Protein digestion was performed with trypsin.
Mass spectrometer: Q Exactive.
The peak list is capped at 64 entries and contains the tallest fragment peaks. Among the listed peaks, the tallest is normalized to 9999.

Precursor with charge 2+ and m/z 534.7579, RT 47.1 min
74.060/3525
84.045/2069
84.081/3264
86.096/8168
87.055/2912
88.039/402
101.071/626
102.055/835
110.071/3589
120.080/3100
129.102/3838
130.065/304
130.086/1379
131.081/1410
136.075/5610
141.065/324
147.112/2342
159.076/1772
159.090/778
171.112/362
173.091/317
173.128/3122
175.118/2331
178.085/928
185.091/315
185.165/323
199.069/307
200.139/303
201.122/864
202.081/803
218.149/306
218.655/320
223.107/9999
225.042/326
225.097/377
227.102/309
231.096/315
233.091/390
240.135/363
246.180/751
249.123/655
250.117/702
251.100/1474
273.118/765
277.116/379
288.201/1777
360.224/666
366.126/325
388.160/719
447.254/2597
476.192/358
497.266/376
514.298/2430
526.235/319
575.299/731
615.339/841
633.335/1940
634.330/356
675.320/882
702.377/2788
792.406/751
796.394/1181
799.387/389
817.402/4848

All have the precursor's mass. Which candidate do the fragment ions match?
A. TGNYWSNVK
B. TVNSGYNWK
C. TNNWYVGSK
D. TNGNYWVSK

TGNYWSNVK, choice A. How many b and y ions match? 8 for A, 2 for B, 1 for C and 3 for D.

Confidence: 0.99
Annotated peaks: 74.060 a(1), 84.081 Imm-K-NH3, 87.055 Imm-N, 129.102 y(1)-H2O, 130.086 y(1)-NH3, 131.081 a(2), 136.075 Imm-Y, 141.065 b(2)-H2O, 147.112 y(1), 159.076 b(2), 159.090 Imm-W, 246.180 y(2), 273.118 b(3), 360.224 y(3), 388.160 internal WSN, 447.254 y(4), 633.335 y(5), 796.394 y(6)